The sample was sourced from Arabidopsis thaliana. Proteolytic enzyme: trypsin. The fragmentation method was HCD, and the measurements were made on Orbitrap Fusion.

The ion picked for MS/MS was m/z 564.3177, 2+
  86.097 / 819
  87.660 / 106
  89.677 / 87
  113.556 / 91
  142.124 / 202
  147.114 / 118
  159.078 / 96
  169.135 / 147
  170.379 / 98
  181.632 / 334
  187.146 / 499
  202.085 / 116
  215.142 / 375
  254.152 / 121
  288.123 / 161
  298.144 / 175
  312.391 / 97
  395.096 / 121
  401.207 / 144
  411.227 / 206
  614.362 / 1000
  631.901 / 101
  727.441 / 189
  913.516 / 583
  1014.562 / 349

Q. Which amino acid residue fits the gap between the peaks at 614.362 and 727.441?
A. A difference of 113.079 is observed; it matches leucine or isoleucine (L/I), residue mass 113.084.

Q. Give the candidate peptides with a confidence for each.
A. ITGEIPAEIGK (99%)

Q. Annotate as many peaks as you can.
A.
| m/z | ion |
|---|---|
| 147.11 | y1 |
| 614.36 | y6 |
| 727.44 | y7 |
| 913.52 | y9 |
| 1014.56 | y10 |
| 215.14 | b2 |
| 401.21 | b4 |
| 254.15 | b3-18 |
| 187.15 | a2 |
| 159.08 | int(TG) |
| 288.12 | int(TGE) |
| 298.14 | int(PAE) |
| 411.23 | int(EIPA) |
| 86.10 | imm L/I |

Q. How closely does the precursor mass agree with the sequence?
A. Since the calculated m/z is 564.3190, the error works out to -2.3 ppm.

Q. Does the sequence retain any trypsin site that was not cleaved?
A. Missed cleavages: none.

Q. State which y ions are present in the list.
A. y1, y6, y7, y9 and y10.

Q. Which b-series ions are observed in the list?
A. b2 and b4.